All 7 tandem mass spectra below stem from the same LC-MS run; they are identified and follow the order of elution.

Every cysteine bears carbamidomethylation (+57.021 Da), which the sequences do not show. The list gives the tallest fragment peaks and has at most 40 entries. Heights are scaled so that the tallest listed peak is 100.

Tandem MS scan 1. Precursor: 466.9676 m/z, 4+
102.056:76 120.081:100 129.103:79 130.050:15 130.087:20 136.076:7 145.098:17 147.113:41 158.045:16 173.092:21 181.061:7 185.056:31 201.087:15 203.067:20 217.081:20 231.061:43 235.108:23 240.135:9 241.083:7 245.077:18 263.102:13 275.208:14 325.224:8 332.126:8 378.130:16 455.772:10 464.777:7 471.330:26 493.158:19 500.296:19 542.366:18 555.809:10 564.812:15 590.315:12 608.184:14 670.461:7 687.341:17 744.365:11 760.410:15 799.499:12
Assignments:
ion	m/z
immonium E	102.056
immonium F	120.081
y1-H2O	129.103
y1-NH3	130.087
y1	147.113
int(EA-CO)	173.092
int(EA)	201.087
a2	203.067
int(DE-CO)	217.081
b2	231.061
int(DF-CO)	235.108
int(DE)	245.077
int(DF)	263.102
y2	275.208
int(PVK)	325.224
b3	378.130
y8-H2O++	455.772
y8++	464.777
y4	471.330
b4	493.158
y9++	500.296
y5	542.366
y10-H2O++	555.809
y10++	564.812
b5	608.184
y6	670.461
y13++	744.365
y7	799.499
Match: DDFDDEEAEEKAPVKK, 0.99
Species: Homo sapiens
Measured neutral mass: 1863.841 Da

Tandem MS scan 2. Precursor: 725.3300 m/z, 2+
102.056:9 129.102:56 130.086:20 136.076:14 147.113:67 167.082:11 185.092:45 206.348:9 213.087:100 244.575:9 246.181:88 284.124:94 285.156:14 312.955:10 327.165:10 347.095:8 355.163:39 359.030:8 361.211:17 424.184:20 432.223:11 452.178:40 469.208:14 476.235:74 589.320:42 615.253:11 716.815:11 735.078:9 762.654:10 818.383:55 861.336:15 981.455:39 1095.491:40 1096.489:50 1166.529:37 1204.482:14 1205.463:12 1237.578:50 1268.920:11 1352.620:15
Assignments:
ion	m/z
y1-H2O	129.102
y1-NH3	130.086
immonium Y	136.076
y1	147.113
a2	185.092
b2	213.087
y2	246.181
b3	284.124
a4	327.165
b4	355.163
y3	361.211
b5-NH3	452.178
b5	469.208
y4	476.235
y5	589.320
b6-NH3	615.253
precursor-NH3++	716.815
y7	818.383
b8	861.336
y8	981.455
y9	1095.491
y9 13C	1096.489
y10	1166.529
b11	1204.482
y11	1237.578
y12	1352.620
Match: PDAANYNDIN(deam)DVK, 0.99
Species: Homo sapiens
Measured neutral mass: 1448.645 Da

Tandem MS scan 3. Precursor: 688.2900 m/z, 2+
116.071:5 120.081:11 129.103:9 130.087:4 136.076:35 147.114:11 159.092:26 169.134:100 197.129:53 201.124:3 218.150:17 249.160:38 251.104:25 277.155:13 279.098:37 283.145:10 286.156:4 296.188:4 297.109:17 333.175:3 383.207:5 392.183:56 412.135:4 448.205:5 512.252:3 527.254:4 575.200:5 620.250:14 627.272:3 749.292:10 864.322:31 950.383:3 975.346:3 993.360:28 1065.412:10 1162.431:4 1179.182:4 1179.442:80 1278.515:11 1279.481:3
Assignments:
ion	m/z
y1-H2O	129.103
y1-NH3	130.087
y1	147.114
immonium W	159.092
a2	169.134
b2	197.129
y2-NH3	201.124
y2	218.150
int(VW)	286.156
y3	333.175
b3	383.207
y4	448.205
b4	512.252
y6	620.250
b5	627.272
y7	749.292
y8	864.322
y9-H2O	975.346
y9	993.360
y10-NH3	1162.431
y10	1179.442
y11	1278.515
Match: PVWEDEGDDDAK, 0.99
Species: Homo sapiens
Measured neutral mass: 1374.565 Da

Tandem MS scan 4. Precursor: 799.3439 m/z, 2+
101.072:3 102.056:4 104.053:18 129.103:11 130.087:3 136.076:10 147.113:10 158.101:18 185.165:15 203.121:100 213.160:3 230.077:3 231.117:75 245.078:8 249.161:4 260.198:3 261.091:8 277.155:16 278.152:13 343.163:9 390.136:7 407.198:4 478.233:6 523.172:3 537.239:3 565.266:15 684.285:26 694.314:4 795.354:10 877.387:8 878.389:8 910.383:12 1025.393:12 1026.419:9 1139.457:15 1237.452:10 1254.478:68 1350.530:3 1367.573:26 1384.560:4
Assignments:
ion	m/z
immonium E	102.056
immonium M	104.053
y1-H2O	129.103
y1-NH3	130.087
y1	147.113
int(VI-CO)	185.165
a2	203.121
int(VI)	213.160
int(N(deam)N)	230.077
b2	231.117
int(EM)	261.091
y2	278.152
int(IN(deam)N)	343.163
y3	407.198
y4	478.233
y5	565.266
y12++	684.285
y6	694.314
y7	795.354
y8	910.383
y10	1139.457
y11-NH3	1237.452
y11	1254.478
y12-NH3	1350.530
y12	1367.573
Match: MVIN(deam)NDDTESAEMK, 0.95
Species: Homo sapiens
Measured neutral mass: 1596.673 Da

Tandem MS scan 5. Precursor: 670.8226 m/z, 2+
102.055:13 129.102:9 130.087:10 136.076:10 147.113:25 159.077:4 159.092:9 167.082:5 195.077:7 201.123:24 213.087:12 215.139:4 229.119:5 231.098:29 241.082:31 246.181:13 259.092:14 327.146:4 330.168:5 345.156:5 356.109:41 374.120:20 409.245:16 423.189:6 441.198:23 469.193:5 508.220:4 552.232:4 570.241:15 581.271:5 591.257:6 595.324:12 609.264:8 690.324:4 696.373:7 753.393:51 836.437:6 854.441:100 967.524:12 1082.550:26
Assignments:
ion	m/z
a1	102.055
y1-H2O	129.102
y1-NH3	130.087
immonium Y	136.076
y1	147.113
int(TG)	159.077
immonium W	159.092
int(DI-CO)	201.123
int(IT)	215.139
int(DI)	229.119
a2	231.098
b2-H2O	241.082
y2	246.181
b2	259.092
int(GTW-H2O)	327.146
int(DIT)	330.168
int(GTW)	345.156
b3-H2O	356.109
b3	374.120
y3	409.245
b4-H2O	469.193
int(GTWY)	508.220
b5-H2O	570.241
y4	595.324
y5	696.373
y6	753.393
y7-H2O	836.437
y7	854.441
y8	967.524
y9	1082.550
Match: EEDITGTWYVK, 0.99
Measured neutral mass: 1339.631 Da

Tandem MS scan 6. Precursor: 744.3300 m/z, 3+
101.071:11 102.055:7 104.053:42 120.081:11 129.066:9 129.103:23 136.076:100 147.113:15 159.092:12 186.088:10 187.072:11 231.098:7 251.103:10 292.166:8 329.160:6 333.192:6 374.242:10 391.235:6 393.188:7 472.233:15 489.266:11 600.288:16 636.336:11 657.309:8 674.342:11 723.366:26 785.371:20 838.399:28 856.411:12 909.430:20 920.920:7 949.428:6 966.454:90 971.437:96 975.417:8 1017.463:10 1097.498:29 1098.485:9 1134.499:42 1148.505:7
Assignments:
ion	m/z
immonium Q	101.071
immonium E	102.055
immonium M	104.053
immonium F	120.081
int(GA)	129.066
y1-H2O	129.103
immonium Y	136.076
y1	147.113
immonium W	159.092
int(QG)	186.088
int(AD)	187.072
b5++	329.160
y3	374.242
b6++	393.188
b3	472.233
y4	489.266
b4	600.288
y5	636.336
b5	657.309
y6	723.366
b6	785.371
y7	838.399
b7	856.411
y8	909.430
y9-NH3	949.428
y9	966.454
b8	971.437
y10	1097.498
b9	1134.499
Match: RWEQGQADYMGADSFDNIK, 0.99
Species: Homo sapiens
Measured neutral mass: 2229.968 Da

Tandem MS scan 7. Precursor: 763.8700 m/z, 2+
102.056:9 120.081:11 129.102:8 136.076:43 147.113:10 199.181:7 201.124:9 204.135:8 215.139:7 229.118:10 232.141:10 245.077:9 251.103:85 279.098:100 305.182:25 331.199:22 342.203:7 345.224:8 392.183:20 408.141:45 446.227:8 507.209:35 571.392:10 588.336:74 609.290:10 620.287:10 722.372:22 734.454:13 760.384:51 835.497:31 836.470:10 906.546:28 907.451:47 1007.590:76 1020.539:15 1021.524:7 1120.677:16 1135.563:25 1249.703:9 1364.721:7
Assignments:
ion	m/z
immonium F	120.081
y1-H2O	129.102
immonium Y	136.076
y1	147.113
int(VT)	201.124
y2	204.135
int(LD)	229.118
a2	251.103
b2	279.098
y3	305.182
int(LDL)	342.203
b3	392.183
b4	507.209
y6	588.336
b5	620.287
y8	760.384
y9	907.451
y10	1020.539
y11	1135.563
Match: DYLDLFGDPSVTGK, 0.99
Species: Homo sapiens
Measured neutral mass: 1525.725 Da
Likely interfering peptide: YDEITATYLLLGR/2 at m/z 764.41, with y2 232.141, y3 345.224, b3 408.141, y5 571.392, y6 734.454, y8 906.546, y9 1007.590, y10 1120.677

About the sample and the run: The material is from Homo sapiens. Sample details: material: cell line. Tandem mass spectra were obtained by HCD.